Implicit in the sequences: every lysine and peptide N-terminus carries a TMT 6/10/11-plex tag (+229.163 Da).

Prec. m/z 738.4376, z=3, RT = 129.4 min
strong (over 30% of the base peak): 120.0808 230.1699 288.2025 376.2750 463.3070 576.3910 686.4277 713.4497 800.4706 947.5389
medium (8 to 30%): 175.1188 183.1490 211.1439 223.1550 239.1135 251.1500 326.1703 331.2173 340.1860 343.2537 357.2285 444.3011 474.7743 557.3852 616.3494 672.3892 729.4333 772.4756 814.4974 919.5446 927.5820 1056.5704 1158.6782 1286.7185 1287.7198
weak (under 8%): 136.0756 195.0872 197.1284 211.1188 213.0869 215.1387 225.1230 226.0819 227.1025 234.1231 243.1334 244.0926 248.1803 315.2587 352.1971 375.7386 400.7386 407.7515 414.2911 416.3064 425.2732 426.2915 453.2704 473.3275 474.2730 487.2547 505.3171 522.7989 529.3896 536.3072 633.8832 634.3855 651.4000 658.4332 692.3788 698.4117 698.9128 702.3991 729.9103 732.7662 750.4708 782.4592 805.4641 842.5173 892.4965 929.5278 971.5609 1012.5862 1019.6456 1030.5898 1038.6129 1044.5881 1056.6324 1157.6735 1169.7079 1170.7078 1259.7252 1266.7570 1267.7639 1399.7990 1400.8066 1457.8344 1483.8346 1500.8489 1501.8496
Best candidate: TLLENFPLELTHLSK (confidence 0.99)
Modifications: only the fixed ones | Chemical formula: C97[13C]8H171N21[15N]2O28 | Bond coverage: 14 of 14 | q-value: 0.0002 | Neutral mass: 2212.291 Da | Stretches of unproven order: none
Ion assignments: 120.08 is F immonium; 183.15 is int PL-CO; 197.13 is int LT-H2O; 211.12 is int TH-CO; 211.14 is int PL; 215.14 is int LT; 223.16 is y2-H2O++; 225.12 is int LE-H2O; 226.08 is int EN-H2O; 230.17 is intact tag; 239.11 is int TH; 243.13 is int LE; 244.09 is int EN; 251.15 is int HL; 331.22 is b1+; 340.19 is int PLE; 352.20 is int LTH; 357.23 is y4++; 376.28 is y1+; 407.75 is y5++; 416.31 is a2+; 426.29 is b2-H2O+; 444.30 is b2+; 453.27 is int PLEL; 463.31 is y2+; 487.25 is int FPLE; 529.39 is a3+; 557.39 is b3+; 576.39 is y3+; 633.88 is y9++; 634.39 is y9++ M+1; 658.43 is a4+; 686.43 is b4+; 698.41 is y10-H2O++; 713.45 is y4+; 732.77 is prec-NH3+++; 772.48 is a5+; 782.46 is b5-H2O+; 800.47 is b5+; 814.50 is y5+; 919.54 is a6+; 927.58 is y6+; 929.53 is b6-H2O+; 947.54 is b6+; 1038.61 is y7-H2O+; 1044.59 is b7+; 1056.63 is y7+; 1157.67 is b8+; 1169.71 is y8+; 1170.71 is y8+ M+1; 1266.76 is y9+; 1267.76 is y9+ M+1; 1286.72 is b9+; 1287.72 is b9+ M+1; 1399.80 is b10+; 1483.83 is b11-NH3+; 1500.85 is b11+; 1501.85 is b11+ M+1

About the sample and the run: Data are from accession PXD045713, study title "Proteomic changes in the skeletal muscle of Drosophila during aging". The sample is from Drosophila melanogaster. Experimental condition: run type: fraction series; strain: w1118; material: thorax (skeletal muscle), male; mixed conditions: age 1 week and 8 weeks; fraction: 8. enzyme=trypsin. Instrument and fragmentation method: Orbitrap Fusion, HCD.